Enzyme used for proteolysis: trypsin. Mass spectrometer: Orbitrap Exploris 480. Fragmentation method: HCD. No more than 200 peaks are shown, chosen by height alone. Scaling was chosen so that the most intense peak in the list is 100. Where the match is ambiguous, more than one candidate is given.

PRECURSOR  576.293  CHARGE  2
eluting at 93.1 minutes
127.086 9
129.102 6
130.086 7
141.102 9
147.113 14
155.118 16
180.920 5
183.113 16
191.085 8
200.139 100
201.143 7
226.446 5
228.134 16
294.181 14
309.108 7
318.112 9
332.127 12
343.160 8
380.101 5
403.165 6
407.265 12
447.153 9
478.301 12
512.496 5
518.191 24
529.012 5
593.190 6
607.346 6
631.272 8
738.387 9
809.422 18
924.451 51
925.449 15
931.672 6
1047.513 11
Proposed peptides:
* NIDAMEALFK 99%
Modified residues: none
Molecular formula: C51H82N12O16S
Intensity explained: 70%
Measured neutral mass: 1150.571 Da
Residues the ladder does not order: N1-I2
Fragment assignments: 200.139 = a(2), 924.451 = y(8), 809.422 = y(7), 228.134 = b(2), 925.449 = y(8) isotope, 294.181 = y(2), 147.113 = y(1), 407.265 = y(3), 332.127 = int AME, 478.301 = y(4), 318.112 = int DAM, 738.387 = y(6), 447.153 = int DAME, 343.160 = b(3), 201.143 = a(2) isotope, 130.086 = y(1)-NH3, 607.346 = y(5), 129.102 = y(1)-H2O, 403.165 = int AMEA